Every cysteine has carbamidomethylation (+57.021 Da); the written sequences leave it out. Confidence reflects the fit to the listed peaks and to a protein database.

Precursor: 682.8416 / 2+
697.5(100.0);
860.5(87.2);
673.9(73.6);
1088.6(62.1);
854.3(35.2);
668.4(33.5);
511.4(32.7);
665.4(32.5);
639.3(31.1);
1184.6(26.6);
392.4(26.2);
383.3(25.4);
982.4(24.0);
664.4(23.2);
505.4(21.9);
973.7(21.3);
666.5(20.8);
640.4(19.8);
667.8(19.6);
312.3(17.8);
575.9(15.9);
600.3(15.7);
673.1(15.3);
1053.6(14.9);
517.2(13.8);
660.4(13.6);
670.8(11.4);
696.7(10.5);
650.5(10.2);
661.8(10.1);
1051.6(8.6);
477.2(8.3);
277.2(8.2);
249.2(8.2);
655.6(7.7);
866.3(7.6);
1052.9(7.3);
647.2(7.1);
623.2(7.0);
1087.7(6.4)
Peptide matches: {"LYDLYWQAMR[Label:13C(6)]": "confident"}
Chemical formula: C58[13C]6H91N15O16S; Precursor error: -0.3 ppm; Backbone bonds with an ion: 8 of 9; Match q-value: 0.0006; Protein's organism: Mus musculus; Order not shown by the fragments: L1-Y2
Annotation:
697.5(100.0) = y5;
860.5(87.2) = y6;
673.9(73.6) = precursor-H2O 2+;
1088.6(62.1) = y8;
854.3(35.2) = unassigned;
668.4(33.5) = b5;
511.4(32.7) = y4;
665.4(32.5) = unassigned;
639.3(31.1) = unassigned;
1184.6(26.6) = b9;
392.4(26.2) = b3;
383.3(25.4) = y3;
982.4(24.0) = unassigned;
664.4(23.2) = unassigned;
505.4(21.9) = b4;
973.7(21.3) = y7;
666.5(20.8) = unassigned;
640.4(19.8) = unassigned;
667.8(19.6) = unassigned;
312.3(17.8) = y2;
575.9(15.9) = unassigned;
600.3(15.7) = unassigned;
673.1(15.3) = unassigned;
1053.6(14.9) = b8;
517.2(13.8) = unassigned;
660.4(13.6) = unassigned;
670.8(11.4) = unassigned;
696.7(10.5) = unassigned;
650.5(10.2) = b5-H2O;
661.8(10.1) = unassigned;
1051.6(8.6) = unassigned;
477.2(8.3) = unassigned;
277.2(8.2) = b2;
249.2(8.2) = a2;
655.6(7.7) = unassigned;
866.3(7.6) = unassigned;
1052.9(7.3) = unassigned;
647.2(7.1) = unassigned;
623.2(7.0) = unassigned;
1087.7(6.4) = unassigned

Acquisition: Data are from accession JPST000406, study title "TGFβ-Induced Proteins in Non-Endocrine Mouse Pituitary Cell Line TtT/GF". Sample organism: Mus musculus. Experimental condition: strain: TtT/GF; material: cultured cells; silac mix: vehicle (light) and SB431542 TGFβ receptor I inhibitor (heavy); fraction: fraction 8. enzyme=trypsin. The mass spectrometer used for acquisition was LTQ Orbitrap. Fragment tolerance: 0.5 m/z.